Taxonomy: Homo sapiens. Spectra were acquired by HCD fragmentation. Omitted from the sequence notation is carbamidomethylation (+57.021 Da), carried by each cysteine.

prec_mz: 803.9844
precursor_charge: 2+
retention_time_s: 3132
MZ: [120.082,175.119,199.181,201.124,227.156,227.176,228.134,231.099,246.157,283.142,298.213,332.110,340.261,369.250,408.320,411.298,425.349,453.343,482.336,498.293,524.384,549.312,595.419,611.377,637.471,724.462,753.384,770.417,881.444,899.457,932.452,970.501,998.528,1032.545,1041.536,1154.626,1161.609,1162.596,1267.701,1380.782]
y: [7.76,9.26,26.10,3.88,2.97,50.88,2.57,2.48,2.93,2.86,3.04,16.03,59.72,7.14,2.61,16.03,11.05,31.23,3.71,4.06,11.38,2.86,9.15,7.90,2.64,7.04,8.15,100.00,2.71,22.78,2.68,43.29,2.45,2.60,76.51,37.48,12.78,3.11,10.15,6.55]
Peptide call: LILLIAAEPGQIEAR (confidence 99%)
Formula: C73H127N19O21
Precursor error: +5.5 ppm
Bond coverage: 9 of 14
Measured neutral mass: 1605.954 Da
Order not shown by the fragments: P9-E13
What each peak is: y1 (175.119) | a2 (199.181) | b2 (227.176) | y2 (246.157) | internal-PGQ (283.142) | internal-LIA (298.213) | b3 (340.261) | internal-LIAA (369.250) | internal-LLIA (411.298) | a4 (425.349) | b4 (453.343) | b6 (637.471) | y7-NH3 (753.384) | y7 (770.417) | y8-H2O (881.444) | y8 (899.457) | y9 (970.501) | y10 (1041.536) | y11 (1154.626) | y12 (1267.701) | y13 (1380.782)